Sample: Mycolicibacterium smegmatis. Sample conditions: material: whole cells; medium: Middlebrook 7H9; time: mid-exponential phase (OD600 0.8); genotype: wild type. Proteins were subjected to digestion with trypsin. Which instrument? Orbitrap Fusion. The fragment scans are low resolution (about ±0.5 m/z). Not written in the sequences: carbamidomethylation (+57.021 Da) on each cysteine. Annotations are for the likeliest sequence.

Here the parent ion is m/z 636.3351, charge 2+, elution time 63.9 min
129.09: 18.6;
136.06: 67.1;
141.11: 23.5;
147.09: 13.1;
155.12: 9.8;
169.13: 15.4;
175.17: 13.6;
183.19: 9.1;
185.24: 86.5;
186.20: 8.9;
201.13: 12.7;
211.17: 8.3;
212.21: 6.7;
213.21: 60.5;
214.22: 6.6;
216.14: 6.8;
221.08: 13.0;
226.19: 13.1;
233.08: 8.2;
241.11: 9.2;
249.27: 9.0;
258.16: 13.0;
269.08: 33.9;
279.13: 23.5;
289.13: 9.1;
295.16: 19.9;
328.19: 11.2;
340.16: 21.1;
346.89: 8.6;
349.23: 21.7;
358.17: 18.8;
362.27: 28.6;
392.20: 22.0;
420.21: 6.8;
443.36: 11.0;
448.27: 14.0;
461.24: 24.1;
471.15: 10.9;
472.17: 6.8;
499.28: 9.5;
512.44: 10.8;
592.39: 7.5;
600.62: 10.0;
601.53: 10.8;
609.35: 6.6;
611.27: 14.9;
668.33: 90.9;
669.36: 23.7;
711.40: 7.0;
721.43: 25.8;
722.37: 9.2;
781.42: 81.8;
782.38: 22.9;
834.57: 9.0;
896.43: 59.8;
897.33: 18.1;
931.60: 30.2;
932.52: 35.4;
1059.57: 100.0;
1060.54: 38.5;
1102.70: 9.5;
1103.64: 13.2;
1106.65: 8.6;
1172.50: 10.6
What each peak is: 175.17 [y1 +R] | 349.23 [y3 +SS] | 448.27 [y4 +V] | 611.27 [y5 +Y] | 668.33 [y6 +G] | 781.42 [y7 +L] | 896.43 [y8 +D] | 1059.57 [y9 +Y] | 1172.50 [y10 +L] | 213.21 [b2 +VL] | 358.17 [b3-18] | 185.24 [a2] | 136.06 [immonium Y] | 669.36 [y6+i] | 782.38 [y7+i] | 897.33 [y8+i] | 1060.54 [y9+i]
ID: VLYDLGYVSSR, 0.99
Mods: none | Elemental formula: C58H90N14O18 | Mass error: -0.1 ppm | Bonds covered: 9 of 10 | Source protein: Leucine--tRNA ligase (leuS, A0R7H5) | Organism: Mycolicibacterium smegmatis | Precursor neutral mass: 1270.656 Da